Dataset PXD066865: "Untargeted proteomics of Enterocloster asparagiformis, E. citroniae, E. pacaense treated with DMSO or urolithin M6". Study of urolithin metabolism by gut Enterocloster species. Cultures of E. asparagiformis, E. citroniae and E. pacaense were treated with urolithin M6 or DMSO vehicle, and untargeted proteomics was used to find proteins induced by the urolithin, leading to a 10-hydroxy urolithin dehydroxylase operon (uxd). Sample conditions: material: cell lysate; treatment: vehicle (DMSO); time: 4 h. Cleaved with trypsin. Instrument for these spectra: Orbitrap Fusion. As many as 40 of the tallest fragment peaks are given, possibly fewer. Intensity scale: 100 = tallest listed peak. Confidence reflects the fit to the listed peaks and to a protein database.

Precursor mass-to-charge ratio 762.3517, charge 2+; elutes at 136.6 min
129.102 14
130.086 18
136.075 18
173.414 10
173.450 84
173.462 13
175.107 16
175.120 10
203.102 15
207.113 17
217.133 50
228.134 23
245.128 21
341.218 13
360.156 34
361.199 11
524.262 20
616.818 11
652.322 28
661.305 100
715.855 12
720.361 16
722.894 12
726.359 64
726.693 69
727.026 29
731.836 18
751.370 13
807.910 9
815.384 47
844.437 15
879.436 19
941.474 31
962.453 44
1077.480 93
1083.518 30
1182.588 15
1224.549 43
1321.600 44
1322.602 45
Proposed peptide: TTPFDFYQYWR
Conf.: 99%
Mods: none
Error: +0.5 ppm
Share of listed intensity explained: 54%
Cleavages seen: 9 of 10
Protein's organism: [Clostridium] asparagiforme
Order not shown by the fragments: none
Matched peaks: [(175.120, "y1"), (361.199, "y2"), (524.262, "y3"), (652.322, "y4"), (815.384, "y5"), (962.453, "y6"), (1077.480, "y7"), (1224.549, "y8"), (1321.600, "y9"), (661.305, "y9(2+)"), (203.102, "b2"), (175.107, "a2"), (217.133, "internal PF-CO"), (245.128, "internal PF"), (360.156, "internal PFD"), (136.075, "immonium Y"), (1322.602, "y9 M+1")]